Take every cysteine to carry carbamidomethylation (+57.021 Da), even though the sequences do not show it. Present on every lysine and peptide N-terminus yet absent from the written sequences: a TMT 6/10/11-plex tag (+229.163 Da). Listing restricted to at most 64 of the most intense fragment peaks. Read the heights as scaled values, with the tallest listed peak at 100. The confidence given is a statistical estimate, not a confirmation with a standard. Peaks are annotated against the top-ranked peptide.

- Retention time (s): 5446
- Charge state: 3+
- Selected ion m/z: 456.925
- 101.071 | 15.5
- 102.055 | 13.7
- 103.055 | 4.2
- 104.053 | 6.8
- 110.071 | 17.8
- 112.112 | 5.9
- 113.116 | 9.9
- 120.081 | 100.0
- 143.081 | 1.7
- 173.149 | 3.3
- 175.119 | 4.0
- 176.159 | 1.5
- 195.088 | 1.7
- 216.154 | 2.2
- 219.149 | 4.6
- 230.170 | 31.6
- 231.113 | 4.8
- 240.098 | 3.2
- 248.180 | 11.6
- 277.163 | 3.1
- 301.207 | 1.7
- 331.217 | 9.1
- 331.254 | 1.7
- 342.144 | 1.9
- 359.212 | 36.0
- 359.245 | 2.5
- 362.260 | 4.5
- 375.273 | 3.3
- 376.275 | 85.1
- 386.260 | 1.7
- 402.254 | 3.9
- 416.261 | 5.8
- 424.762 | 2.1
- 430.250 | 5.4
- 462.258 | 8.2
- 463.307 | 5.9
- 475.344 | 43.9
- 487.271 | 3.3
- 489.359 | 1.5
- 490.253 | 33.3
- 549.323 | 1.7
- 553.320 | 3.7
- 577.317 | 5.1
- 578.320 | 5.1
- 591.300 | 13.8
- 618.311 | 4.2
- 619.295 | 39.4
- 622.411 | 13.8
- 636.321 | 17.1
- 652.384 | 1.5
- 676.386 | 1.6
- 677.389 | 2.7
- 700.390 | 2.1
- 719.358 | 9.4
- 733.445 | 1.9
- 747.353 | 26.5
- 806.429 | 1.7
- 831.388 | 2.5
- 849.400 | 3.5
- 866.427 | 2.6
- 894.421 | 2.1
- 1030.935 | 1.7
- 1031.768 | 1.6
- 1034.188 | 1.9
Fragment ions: 120.081 imm F | 376.275 y1 | 475.344 y2 | 619.295 b3 | 359.212 b1 | 490.253 b2 | 230.170 cleaved tag | 747.353 b4 | 101.071 imm Q | 591.300 a3 | 622.411 y3 | 102.055 imm E | 719.358 a4 | 331.217 a1 | 462.258 a2 | 104.053 imm M | 866.427 a5 | 359.245 y1-NH3 | 894.421 b5 | 733.445 y4-NH3
Candidates, best first:
- EMEQFVK 0.99
Formula: C56[13C]8H103N11[15N]2O17S; Calculated monoisotopic mass: 1367.7525 Da; Matched intensity: 73%; Cleavages seen: 6 of 6; Protein match: Testin (Tes, P47226); Position in protein: 179-185; Protein's organism: Mus musculus

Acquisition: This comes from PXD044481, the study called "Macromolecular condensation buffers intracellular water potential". The sample was sourced from Mus musculus. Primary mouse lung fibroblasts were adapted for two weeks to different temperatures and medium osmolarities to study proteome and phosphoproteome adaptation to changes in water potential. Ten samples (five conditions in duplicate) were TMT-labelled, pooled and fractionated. Sample conditions: material: primary lung fibroblasts; tmt channels: control, hypoosmotic, hyperosmotic, low temperature, high temperature (duplicates) mixed in one run. Proteins were subjected to digestion with trypsin. MS instrument: Q Exactive | fragmentation: HCD.